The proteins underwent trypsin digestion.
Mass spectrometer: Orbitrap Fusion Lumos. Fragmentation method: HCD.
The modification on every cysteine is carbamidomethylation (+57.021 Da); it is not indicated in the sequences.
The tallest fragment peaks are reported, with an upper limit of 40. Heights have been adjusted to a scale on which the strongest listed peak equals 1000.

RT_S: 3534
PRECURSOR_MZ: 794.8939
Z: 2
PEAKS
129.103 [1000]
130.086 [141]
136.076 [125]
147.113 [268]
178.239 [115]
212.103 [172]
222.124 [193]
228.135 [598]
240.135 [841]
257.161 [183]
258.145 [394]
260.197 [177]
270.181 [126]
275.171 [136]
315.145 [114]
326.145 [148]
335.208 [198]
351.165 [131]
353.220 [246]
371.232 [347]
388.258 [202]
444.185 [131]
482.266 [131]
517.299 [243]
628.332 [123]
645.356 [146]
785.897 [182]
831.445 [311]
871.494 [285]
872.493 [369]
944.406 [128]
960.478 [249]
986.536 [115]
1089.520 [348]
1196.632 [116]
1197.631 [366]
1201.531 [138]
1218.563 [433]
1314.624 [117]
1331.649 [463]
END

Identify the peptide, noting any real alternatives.
EKLEEEWQELQK
Conf.: very strong, 99%
Next best: none close

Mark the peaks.
147.113 [y1] | 275.171 [y2] | 388.258 [y3] | 517.299 [y4] | 645.356 [y5] | 960.478 [y7] | 1089.520 [y8] | 1218.563 [y9] | 1331.649 [y10] | 258.145 [b2] | 371.232 [b3] | 1201.531 [b9] | 1314.624 [b10] | 129.103 [y1-H2O] | 130.086 [y1-NH3] | 257.161 [y2-H2O] | 628.332 [y5-NH3] | 240.135 [b2-H2O] | 353.220 [b3-H2O] | 482.266 [b4-H2O] | 785.897 [parent-H2O 2+] | 315.145 [internal-WQ] | 444.185 [internal-EWQ]

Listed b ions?
b2, b3, b9 and b10.